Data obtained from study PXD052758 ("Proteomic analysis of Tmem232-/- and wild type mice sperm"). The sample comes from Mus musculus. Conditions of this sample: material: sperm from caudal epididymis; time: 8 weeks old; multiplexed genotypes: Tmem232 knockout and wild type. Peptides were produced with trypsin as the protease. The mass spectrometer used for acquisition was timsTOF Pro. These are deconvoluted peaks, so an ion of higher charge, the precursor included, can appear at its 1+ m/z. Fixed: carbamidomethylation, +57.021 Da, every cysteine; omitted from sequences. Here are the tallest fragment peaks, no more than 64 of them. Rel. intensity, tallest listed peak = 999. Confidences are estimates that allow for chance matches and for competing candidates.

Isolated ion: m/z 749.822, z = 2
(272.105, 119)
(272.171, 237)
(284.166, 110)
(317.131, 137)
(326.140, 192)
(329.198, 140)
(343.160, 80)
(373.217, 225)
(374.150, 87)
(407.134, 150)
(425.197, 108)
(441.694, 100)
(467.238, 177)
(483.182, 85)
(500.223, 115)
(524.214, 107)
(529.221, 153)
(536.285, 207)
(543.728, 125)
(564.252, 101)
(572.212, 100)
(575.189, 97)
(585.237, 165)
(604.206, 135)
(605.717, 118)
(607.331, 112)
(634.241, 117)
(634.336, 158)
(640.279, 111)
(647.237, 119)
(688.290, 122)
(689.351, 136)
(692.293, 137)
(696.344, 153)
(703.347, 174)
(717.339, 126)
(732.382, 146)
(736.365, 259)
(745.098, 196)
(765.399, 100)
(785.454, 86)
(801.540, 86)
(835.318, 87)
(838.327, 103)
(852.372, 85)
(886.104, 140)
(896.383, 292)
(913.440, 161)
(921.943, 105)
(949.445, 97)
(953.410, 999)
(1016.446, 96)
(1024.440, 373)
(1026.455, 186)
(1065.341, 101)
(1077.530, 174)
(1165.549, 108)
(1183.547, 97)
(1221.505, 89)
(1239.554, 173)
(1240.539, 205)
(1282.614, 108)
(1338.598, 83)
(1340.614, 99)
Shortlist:
* CVGGTAGCEAYTPR: very high
Elemental formula: C60H95N19O22S2
Monoisotopic mass: 1497.6340 Da
Backbone bonds with an ion: 12 of 13
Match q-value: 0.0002
Protein's organism: Mus musculus
Measured neutral mass: 1497.629 Da
Order not shown by the fragments: P13-R14
Assigned peaks:
y8: 953.410
y9: 1024.440
y7: 896.383
y6: 736.365
y2: 272.171
y3: 373.217
y4: 536.285
y12: 1239.554
b7-H2O: 585.237
b3: 317.131
y5: 607.331
b4: 374.150
y13: 1338.598